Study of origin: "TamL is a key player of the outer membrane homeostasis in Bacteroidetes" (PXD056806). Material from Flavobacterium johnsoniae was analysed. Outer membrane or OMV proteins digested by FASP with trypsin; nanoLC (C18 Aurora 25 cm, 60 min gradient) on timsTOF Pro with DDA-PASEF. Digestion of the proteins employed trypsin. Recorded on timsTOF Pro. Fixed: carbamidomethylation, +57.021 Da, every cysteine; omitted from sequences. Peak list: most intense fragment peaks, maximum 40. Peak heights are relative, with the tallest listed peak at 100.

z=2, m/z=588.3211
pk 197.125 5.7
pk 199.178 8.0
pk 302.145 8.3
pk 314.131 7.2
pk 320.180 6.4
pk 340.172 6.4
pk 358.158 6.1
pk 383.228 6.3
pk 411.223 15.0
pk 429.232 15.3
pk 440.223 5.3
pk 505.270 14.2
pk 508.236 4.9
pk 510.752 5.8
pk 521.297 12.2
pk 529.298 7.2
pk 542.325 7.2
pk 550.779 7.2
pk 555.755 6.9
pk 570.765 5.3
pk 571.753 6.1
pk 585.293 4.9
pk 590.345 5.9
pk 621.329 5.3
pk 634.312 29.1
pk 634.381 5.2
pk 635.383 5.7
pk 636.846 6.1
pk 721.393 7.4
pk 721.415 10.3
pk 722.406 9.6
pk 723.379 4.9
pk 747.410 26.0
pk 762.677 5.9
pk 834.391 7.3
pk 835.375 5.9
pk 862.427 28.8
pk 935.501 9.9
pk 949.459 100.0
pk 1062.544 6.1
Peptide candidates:
1. LLSDLESVSGR (99%)
Mods: none
Theoretical neutral mass: 1174.6194 Da
Error: +7.0 ppm
Bond coverage: 6 of 10
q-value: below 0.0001
Protein match: UDP-N-acetylmuramoyl-L-alanyl-D-glutamate--2,6-diaminopimelate ligase (murE, A0A1M5FUH5)
Species: Flavobacterium johnsoniae
Measured neutral mass: 1174.628 Da
Residues whose order the peaks leave open: S7-R11
Annotation: 505.270 [y5]; 634.312 [y6]; 747.410 [y7]; 862.427 [y8]; 949.459 [y9]; 1062.544 [y10]; 429.232 [b4]; 542.325 [b5]; 302.145 [y3-NH3]; 411.223 [b4-H2O]; 199.178 [a2]
Looks chimeric with: ELDVSISTVSK (2+), giving 358.158 [b3]; 521.297 [y5]; 634.381 [y6]; 935.501 [y9]